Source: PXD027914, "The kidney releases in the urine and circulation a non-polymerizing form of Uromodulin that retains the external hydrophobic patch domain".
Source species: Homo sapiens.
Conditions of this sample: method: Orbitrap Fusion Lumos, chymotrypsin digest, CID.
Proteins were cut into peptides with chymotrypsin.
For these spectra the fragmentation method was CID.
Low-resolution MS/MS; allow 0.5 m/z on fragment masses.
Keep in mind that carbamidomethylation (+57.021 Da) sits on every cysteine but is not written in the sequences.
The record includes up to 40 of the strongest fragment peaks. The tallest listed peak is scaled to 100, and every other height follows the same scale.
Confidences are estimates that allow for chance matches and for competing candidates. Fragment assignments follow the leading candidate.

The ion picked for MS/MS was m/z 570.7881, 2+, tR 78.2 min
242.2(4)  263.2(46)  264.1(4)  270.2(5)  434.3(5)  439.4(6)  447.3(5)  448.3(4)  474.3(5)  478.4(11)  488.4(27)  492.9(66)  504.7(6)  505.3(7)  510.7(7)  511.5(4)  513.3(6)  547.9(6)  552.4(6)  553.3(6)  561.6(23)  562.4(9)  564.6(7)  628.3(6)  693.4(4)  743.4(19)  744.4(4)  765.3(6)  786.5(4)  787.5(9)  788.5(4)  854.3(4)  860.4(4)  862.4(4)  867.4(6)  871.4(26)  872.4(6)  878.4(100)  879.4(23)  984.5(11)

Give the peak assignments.
- y2 +PF, 263.2
- y6, 743.4
- y7 +Q, 871.4
- y8 +I, 984.5
- y8²⁺, 492.9
- b3 +GVI, 270.2
- b7, 765.3
- b8 +I, 878.4
- b9²⁺ +P, 488.4
- y7-NH3, 854.3
- b8-H2O, 860.4
- a3, 242.2
- prec-H2O²⁺, 561.6
- y6 M+1, 744.4
- y7 M+1, 872.4
- b8 M+1, 879.4

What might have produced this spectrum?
{"GVIQDDHIPF": "99%"}